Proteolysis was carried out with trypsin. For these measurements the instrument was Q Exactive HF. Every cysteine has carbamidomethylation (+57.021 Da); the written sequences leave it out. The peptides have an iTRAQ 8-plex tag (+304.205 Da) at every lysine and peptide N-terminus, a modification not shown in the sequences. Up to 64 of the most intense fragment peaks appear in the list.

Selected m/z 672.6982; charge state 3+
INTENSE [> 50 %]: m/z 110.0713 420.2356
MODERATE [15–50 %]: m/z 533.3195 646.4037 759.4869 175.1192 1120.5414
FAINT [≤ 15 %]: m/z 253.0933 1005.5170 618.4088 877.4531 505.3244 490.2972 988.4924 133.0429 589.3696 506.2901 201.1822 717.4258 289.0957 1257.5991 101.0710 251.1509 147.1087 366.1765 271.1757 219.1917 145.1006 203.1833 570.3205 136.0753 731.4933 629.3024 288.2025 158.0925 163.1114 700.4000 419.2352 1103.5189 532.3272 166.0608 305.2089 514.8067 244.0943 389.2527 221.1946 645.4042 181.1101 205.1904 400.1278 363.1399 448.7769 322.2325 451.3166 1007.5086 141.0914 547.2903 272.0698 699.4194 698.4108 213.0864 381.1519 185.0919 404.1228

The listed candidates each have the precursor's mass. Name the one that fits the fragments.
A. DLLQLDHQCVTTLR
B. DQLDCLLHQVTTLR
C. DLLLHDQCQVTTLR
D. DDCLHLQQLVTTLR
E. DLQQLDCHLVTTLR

Choice C (DLLLHDQCQVTTLR). How many b and y ions match? 10 for A, 7 for B, 18 for C, 6 for D and 7 for E.

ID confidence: high
Fragment matches:
* 101.0710 = immonium Q
* 110.0713 = immonium H
* 133.0429 = immonium C(cam)
* 158.0925 = y1-NH3
* 175.1192 = y1
* 244.0943 = int(DQ)
* 251.1509 = int(LH)
* 253.0933 = int(HD)
* 271.1757 = y2-NH3
* 288.2025 = y2
* 289.0957 = int(QC)
* 366.1765 = int(LHD)
* 381.1519 = int(HDQ)
* 389.2527 = y3
* 404.1228 = int(DQC)
* 420.2356 = b1
* 448.7769 = b5++
* 490.2972 = y4
* 505.3244 = a2
* 506.2901 = b6++
* 533.3195 = b2
* 570.3205 = b7++
* 589.3696 = y5
* 618.4088 = a3
* 629.3024 = y10++
* 646.4037 = b3
* 699.4194 = y6-H2O
* 700.4000 = y6-NH3
* 717.4258 = y6
* 731.4933 = a4
* 759.4869 = b4
* 877.4531 = y7
* 988.4924 = y8-NH3
* 1005.5170 = y8
* 1103.5189 = y9-NH3
* 1120.5414 = y9
* 1257.5991 = y10